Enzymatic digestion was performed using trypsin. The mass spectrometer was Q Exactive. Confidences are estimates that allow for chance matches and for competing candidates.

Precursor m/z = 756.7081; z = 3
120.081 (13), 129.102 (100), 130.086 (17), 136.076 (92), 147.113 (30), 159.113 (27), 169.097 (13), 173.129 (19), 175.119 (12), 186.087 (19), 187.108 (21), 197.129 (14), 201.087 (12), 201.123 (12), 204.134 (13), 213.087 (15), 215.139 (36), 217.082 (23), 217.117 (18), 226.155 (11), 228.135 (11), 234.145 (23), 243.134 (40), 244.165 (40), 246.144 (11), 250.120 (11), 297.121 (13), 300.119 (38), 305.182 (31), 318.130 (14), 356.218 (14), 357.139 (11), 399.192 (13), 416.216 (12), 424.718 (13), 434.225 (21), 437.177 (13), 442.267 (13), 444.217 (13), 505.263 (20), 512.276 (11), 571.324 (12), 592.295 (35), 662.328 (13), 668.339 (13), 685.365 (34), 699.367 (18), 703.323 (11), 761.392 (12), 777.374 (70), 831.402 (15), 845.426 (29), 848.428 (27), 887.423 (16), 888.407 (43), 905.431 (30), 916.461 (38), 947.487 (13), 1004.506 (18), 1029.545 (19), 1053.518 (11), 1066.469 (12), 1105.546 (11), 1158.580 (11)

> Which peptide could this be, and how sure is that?
SVKNAANYVSETVQGQSAEASK [firm]

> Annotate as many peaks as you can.
y1-H2O = 129.102, y1-NH3 = 130.086, imm Y = 136.076, y1 = 147.113, a2 = 159.113, b2-H2O = 169.097, int TV-CO = 173.129, int NA = 186.087, b2 = 187.108, int AE = 201.087, int TV = 201.123, int SE = 217.082, y2-NH3 = 217.117, int VQ = 228.135, y2 = 234.145, int SET-H2O = 300.119, y3 = 305.182, int SET = 318.130, y4-H2O = 416.216, b8^2+ = 424.718, y4 = 434.225, y9-H2O^2+ = 444.217, y5 = 505.263, b6 = 571.324, y6 = 592.295, b7-NH3 = 668.339, b7 = 685.365, y7-NH3 = 703.323, y8 = 777.374, b8-NH3 = 831.402, b8 = 848.428, y9-H2O = 887.423, y9-NH3 = 888.407, y9 = 905.431, b9 = 947.487, y10 = 1004.506, y11 = 1105.546

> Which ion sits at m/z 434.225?
The ion y4 gives the peak at m/z 434.225; it corresponds to the last 4 residues (EASK), charge 1+.

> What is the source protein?
Ras-related protein RSR1 (CC77DRAFT_1032527, A0A177DJC7, Alternaria alternata), residues 196 to 217; it is shared, with other genes numbering 1.